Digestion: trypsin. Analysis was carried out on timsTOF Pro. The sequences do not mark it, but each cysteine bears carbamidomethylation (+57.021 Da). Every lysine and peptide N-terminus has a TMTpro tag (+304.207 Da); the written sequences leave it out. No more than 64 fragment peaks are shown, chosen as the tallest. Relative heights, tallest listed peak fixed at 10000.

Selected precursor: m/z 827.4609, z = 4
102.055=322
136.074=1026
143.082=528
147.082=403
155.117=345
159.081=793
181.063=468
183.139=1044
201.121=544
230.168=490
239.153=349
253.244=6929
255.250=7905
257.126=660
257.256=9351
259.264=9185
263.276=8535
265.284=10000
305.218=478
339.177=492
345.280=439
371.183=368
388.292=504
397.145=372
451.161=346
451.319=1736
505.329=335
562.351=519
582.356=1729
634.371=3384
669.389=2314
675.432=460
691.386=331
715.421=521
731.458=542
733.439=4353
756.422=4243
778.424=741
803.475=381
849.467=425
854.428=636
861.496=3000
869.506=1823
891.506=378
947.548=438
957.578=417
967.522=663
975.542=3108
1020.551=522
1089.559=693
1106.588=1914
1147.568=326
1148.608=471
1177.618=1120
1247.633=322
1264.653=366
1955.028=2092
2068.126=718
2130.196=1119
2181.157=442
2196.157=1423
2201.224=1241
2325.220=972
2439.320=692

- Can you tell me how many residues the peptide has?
  21 amino acid residues.

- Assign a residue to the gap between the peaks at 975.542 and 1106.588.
  Gap: 131.046 | Match: methionine (M) | Residue mass: 131.040

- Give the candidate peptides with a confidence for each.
  LSEVQNMASEEKLEQLLSSMK
Chance of being right: 99%

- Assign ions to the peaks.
  b4 = 733.439, y4 = 756.422, b3 = 634.371, b6 = 975.542, b5 = 861.496, y3 = 669.389, b12 = 1955.028, b7 = 1106.588, y5 = 869.506, y1 = 451.319, y2 = 582.356, y14 = 2201.224, b8 = 1177.618, y13 = 2130.196, b15 = 2325.220, internal SEEK = 778.424, b13 = 2068.126, b7-NH3 = 1089.559, b4-H2O = 715.421, internal EKL = 675.432, a6 = 947.548, b9 = 1264.653, b2 = 505.329, b9-NH3 = 1247.633, imm E = 102.055

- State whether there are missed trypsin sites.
  It contains 1, located after K12.

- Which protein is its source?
  Isocitrate dehydrogenase [NAD] subunit, mitochondrial (Idh3b, G3H450), residues 85 to 105.

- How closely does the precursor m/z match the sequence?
  Taking 827.4581 as the calculated m/z, the error equals +3.4 ppm.